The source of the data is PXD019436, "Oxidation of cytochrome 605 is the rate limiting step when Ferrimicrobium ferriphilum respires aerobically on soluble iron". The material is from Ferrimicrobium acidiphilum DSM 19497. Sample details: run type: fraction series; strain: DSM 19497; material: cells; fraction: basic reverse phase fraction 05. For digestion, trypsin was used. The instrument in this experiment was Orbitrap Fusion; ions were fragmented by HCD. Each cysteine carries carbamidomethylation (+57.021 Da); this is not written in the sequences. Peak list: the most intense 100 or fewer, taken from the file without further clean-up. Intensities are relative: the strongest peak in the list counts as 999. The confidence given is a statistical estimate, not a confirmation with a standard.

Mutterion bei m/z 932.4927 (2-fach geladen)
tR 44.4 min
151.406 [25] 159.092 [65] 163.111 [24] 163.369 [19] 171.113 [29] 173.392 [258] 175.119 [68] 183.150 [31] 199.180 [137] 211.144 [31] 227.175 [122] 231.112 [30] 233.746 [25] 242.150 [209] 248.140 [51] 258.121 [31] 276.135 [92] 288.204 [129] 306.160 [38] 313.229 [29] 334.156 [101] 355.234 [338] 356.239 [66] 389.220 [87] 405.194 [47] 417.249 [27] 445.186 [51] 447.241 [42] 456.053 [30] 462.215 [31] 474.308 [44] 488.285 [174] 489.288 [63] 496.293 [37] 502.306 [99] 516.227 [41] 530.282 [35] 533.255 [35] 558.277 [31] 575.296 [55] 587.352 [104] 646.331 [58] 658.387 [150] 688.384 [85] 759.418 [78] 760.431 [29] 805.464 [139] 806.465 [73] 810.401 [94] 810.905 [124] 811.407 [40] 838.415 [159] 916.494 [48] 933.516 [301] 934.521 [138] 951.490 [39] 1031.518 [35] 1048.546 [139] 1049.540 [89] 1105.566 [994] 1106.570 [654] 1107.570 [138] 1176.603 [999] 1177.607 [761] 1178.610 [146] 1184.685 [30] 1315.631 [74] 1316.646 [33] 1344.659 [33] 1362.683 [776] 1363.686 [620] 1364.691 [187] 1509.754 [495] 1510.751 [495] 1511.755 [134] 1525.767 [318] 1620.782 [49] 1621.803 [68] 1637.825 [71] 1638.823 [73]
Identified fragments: 175.119 y1, 288.204 y2, 417.249 y3, 488.285 y4, 587.352 y5, 658.387 y6, 805.464 y7, 1048.546 y9, 1105.566 y10, 1176.603 y11, 1362.683 y12, 1509.754 y13, 1637.825 y14, 227.175 b2, 355.234 b3, 502.306 b4, 688.384 b5, 759.418 b6, 916.494 y8-NH3, 1031.518 y9-NH3, 1344.659 y12-H2O, 1620.782 y14-NH3, 810.401 y14-H2O^2, 810.905 y14-NH3^2, 199.180 a2, 474.308 a4, 171.113 int(AV), 242.150 int(LQ), 248.140 int(QF-CO), 276.135 int(QF), 306.160 int(FW-CO), 334.156 int(FW), 389.220 int(LQF), 405.194 int(FWA), 462.215 int(QFW), 533.255 int(QFWA), 575.296 int(LQFW), 159.092 immonium W, 356.239 b3 isotope, 489.288 y4 isotope, 806.465 y7 isotope, 811.407 y14-NH3^2 isotope, 1049.540 y9 isotope, 1106.570 y10 isotope, 1107.570 y10 2nd isotope, 1177.607 y11 isotope, 1178.610 y11 2nd isotope, 1363.686 y12 isotope, 1364.691 y12 2nd isotope, 1510.751 y13 isotope, 1511.755 y13 2nd isotope, 1638.823 y14 isotope
Candidate: ILQFWAGDQFAVAEIR
Est. probability: 99%
Runners-up: n/a
PTMs: none; Molecular formula: C88H130N22O23; Share of listed intensity explained: 83%; Bonds covered: 13 of 15; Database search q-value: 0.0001; Taxon: Ferrimicrobium acidiphilum; Order taken from the database: D8-Q9